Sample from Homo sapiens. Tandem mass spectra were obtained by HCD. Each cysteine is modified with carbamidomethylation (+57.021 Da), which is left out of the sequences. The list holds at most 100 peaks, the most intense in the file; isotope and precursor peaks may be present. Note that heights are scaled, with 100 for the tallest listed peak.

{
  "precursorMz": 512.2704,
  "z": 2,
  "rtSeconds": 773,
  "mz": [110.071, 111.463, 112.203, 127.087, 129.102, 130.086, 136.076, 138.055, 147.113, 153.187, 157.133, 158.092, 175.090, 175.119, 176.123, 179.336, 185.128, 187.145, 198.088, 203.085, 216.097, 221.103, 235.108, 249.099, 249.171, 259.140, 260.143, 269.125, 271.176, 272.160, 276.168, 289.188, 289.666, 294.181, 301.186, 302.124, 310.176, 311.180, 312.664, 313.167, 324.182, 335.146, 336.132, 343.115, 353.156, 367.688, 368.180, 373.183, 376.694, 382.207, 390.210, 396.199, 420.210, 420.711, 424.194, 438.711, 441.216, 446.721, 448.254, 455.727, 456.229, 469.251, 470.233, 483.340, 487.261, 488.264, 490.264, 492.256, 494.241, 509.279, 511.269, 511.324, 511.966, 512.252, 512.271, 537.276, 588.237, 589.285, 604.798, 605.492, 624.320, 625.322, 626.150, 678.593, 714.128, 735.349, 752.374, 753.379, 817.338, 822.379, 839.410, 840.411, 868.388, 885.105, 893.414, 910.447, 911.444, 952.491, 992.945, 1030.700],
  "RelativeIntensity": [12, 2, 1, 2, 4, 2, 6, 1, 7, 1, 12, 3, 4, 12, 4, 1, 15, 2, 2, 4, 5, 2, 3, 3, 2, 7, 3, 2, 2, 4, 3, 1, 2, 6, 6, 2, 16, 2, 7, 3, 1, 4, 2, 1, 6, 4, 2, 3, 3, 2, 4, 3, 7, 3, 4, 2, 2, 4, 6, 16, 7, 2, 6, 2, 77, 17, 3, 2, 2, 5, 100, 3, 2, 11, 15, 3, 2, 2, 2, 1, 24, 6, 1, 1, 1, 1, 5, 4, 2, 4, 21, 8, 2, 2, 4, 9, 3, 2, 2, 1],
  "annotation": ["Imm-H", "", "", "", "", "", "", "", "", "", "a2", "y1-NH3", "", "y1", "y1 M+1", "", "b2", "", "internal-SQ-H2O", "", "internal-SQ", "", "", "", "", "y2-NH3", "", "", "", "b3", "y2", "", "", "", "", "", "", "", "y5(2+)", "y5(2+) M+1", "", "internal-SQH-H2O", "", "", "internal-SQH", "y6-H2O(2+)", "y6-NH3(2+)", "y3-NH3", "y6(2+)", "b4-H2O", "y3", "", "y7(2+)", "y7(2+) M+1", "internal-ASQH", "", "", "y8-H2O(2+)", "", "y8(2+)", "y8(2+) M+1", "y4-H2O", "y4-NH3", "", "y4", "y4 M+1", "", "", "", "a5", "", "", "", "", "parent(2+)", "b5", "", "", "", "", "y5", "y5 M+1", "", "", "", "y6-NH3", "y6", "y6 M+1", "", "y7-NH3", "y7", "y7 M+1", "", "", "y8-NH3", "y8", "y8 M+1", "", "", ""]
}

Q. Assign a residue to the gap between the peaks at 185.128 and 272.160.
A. The peaks are 87.032 apart, matching serine (S) with residue mass 87.032.

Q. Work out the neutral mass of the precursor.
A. 1022.526 Da, where the mass equals 2 times (m/z − 1.00728).

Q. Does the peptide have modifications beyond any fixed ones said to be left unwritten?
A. No modifications to list.

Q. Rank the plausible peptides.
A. IASQHPNTR (confidence 0.99)